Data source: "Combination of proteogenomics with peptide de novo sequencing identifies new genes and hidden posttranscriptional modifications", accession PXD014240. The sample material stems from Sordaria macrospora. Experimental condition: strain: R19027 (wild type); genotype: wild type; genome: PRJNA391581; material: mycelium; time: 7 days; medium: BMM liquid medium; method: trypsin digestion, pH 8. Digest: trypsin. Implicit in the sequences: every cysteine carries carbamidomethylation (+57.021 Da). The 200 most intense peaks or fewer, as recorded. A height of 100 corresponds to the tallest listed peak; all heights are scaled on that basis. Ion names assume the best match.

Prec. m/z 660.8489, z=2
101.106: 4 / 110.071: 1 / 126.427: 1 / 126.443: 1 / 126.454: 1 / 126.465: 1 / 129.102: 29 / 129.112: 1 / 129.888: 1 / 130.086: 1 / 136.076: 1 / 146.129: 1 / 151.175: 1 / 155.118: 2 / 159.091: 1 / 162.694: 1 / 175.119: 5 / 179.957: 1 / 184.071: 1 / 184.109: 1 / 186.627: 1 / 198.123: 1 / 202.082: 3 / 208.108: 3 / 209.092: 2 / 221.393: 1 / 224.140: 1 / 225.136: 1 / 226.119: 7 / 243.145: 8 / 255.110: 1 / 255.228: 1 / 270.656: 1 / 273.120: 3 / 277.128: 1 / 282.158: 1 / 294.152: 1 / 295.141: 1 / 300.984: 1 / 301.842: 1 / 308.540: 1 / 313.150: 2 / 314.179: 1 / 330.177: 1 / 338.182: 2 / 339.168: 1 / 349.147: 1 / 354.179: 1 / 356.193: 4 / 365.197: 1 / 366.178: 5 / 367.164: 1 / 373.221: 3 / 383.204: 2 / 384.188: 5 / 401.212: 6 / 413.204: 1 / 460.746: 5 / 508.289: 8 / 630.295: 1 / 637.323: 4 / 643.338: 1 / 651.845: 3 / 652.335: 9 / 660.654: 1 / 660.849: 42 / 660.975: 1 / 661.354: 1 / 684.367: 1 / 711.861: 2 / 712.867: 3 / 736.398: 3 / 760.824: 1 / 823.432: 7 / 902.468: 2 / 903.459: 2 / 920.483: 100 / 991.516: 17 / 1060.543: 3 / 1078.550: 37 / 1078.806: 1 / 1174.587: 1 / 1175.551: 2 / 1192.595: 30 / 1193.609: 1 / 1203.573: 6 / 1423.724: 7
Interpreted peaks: a1 101.106, imm(R) 129.112, imm(Y) 136.076, y1 175.119, int NS-H2O 184.071, int NS 202.082, b2-H2O 225.136, b2-NH3 226.119, b2 243.145, int NSA-H2O 255.110, int NSA 273.120, b3-NH3 313.150, b3 330.177, a4 373.221, b4-H2O 383.204, b4-NH3 384.188, b4 401.212, int PSVE 413.204, y8 2+ 460.746, y4 508.289, parent-H2O 2+ 651.845, parent-NH3 2+ 652.335, parent 2+ 660.849, parent 2+ iso1 661.354, b7 684.367, y6 736.398, y7 823.432, y8-H2O 902.468, y8-NH3 903.459, y8 920.483, y9 991.516, y10-H2O 1060.543, y10 1078.550, y11-H2O 1174.587, y11 1192.595, y11 iso1 1193.609
Rank 1: KNSAPSVEGYLR (high)
Mods: none | Elemental formula: C57H93N17O19 | Cleavages seen: 9 of 11 | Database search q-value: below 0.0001 | From protein: Glutathione S-transferase (SMACR_07466, A0A8S8ZD03) | Residues: 191-202 | Taxon: Sordaria macrospora | Stretches of unproven order: G9-L11